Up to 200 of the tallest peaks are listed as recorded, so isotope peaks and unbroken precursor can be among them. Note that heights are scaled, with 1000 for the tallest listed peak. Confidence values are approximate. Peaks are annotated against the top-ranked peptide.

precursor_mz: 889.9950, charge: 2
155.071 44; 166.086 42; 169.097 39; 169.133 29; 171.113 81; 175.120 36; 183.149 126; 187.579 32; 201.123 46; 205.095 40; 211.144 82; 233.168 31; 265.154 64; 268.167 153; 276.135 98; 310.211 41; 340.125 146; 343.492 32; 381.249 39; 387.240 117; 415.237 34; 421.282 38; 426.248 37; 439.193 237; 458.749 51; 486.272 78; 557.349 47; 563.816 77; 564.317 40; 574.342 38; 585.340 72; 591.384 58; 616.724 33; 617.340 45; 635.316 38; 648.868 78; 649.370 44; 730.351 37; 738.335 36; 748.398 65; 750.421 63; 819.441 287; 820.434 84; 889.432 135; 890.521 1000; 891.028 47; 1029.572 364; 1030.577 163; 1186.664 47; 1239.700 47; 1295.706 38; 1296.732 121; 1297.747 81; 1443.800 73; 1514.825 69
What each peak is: 166.09 y1; 265.15 y2; 750.42 y7; 340.13 b3; 439.19 b4; 635.32 b6; 748.40 b7; 819.44 b8; 458.75 b9^2; 1029.57 b10; 563.82 b11^2; 1239.70 b12; 1296.73 b13; 648.87 b13^2; 1443.80 b14; 1514.83 b15; 169.10 int(AP); 171.11 int(IG); 183.15 int(PL-CO); 205.10 int(GF); 211.14 int(PL); 268.17 int(PIG); 276.14 int(GFA); 310.21 int(PVL); 381.25 int(PVLA); 415.24 int(PIGF); 421.28 int(PLPI); 486.27 int(PIGFA); 585.34 int(PIGFAV); 591.38 int(PVLAPL); 564.32 b11^2 isotope; 649.37 b13^2 isotope; 1030.58 b10 isotope; 1297.75 b13 isotope
Proposed peptide: DSHVPVLAPLPIGFAVF
Reliability: secure
Modified residues: none; Molecular formula: C87H131N19O21; Calculated monoisotopic mass: 1777.9767 Da; Error: -0.7 ppm; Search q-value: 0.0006; Precursor neutral mass: 1777.975 Da; Residues the ladder does not order: D1-H3, P5-V6

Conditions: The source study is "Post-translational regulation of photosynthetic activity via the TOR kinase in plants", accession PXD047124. Organism(s): Nicotiana benthamiana. Recorded for this sample: material: leaf; treatment: biotin labelling; extract: streptavidin enrichment of biotinylated proteins. Digest: trypsin. Instrument: Q Exactive, HCD.